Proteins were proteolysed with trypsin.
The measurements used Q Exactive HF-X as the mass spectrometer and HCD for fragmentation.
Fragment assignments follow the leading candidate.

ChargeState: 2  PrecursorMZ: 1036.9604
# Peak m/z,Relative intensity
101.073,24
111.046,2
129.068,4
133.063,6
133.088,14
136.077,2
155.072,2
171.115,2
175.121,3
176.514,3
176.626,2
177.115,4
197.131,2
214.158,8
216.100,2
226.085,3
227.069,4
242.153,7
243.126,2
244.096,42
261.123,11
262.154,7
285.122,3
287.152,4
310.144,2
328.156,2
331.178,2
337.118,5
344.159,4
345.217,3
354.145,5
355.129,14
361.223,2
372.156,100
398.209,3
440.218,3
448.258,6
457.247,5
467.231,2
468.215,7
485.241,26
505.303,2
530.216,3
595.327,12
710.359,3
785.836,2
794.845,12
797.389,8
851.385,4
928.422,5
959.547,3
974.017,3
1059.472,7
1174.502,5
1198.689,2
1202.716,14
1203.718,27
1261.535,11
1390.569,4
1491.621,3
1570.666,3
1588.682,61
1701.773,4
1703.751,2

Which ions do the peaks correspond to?
imm. Q = 101.073 | y1 = 175.121 | int QL-CO = 214.158 | a2 = 216.100 | b2-H2O = 226.085 | b2-NH3 = 227.069 | int QL = 242.153 | b2 = 244.096 | y2 = 262.154 | int PTE-H2O = 310.144 | int PTE = 328.156 | a3 = 344.159 | b3-H2O = 354.145 | b3-NH3 = 355.129 | y3 = 361.223 | b3 = 372.156 | y4 = 448.258 | a4 = 457.247 | b4-H2O = 467.231 | b4-NH3 = 468.215 | b4 = 485.241 | int PTESD = 530.216 | y5 = 595.327 | y6 = 710.359 | y14-H2O^2 = 785.836 | y14^2 = 794.845 | y7 = 797.389 | y15^2 = 851.385 | y9 = 1059.472 | y10 = 1174.502 | y11 = 1261.535 | y12 = 1390.569 | y13 = 1491.621 | y14-H2O = 1570.666 | y14 = 1588.682 | y15 = 1701.773

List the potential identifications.
DQQLPTESDMMSDFSVSR
Est. probability: 99%

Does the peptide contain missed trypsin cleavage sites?
No site was missed.